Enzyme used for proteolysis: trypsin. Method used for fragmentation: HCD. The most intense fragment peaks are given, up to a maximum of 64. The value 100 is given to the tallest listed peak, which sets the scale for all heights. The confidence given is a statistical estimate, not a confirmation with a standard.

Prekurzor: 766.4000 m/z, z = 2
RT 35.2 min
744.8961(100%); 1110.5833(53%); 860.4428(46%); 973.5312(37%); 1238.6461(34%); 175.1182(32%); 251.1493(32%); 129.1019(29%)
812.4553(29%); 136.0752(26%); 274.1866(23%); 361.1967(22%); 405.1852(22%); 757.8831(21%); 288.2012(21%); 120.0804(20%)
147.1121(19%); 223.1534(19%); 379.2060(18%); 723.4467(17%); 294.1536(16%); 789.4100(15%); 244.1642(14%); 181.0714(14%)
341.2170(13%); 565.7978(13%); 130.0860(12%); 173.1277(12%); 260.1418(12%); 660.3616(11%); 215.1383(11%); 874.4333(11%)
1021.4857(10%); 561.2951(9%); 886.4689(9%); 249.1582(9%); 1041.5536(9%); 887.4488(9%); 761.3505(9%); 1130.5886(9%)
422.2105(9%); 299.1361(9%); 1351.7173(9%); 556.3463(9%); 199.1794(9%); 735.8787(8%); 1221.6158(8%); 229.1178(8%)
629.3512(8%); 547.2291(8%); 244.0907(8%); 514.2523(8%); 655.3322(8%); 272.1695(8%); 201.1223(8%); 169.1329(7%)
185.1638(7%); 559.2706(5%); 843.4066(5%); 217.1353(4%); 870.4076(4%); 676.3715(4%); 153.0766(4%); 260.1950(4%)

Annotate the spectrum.
a1 = 153.0766, y1 = 175.1182, b1 = 181.0714, y2 = 274.1866, b2 = 294.1536, int. LQH = 379.2060, b3-NH3 = 405.1852, b3 = 422.2105, b4 = 559.2706, y5 = 561.2951, b5-NH3 = 655.3322, y6 = 660.3616, y12++ = 676.3715, p-NH3++ = 757.8831, y7 = 789.4100, y8-NH3 = 843.4066, y8 = 860.4428, y9 = 973.5312, y10 = 1110.5833, y11-NH3 = 1221.6158, y11 = 1238.6461, y12 = 1351.7173

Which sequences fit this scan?
(+43.01)-HLQHLAEVSAEVR
Confidence: confident, 99%
Other candidates: -

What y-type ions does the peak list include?
y1, y2, y5, y6, y7, y8, y9, y10, y11 and y12.

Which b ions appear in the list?
b1, b2, b3 and b4.

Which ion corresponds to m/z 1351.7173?
m/z 1351.7173: y12, the last 12 residues (LQHLAEVSAEVR), charge 1+.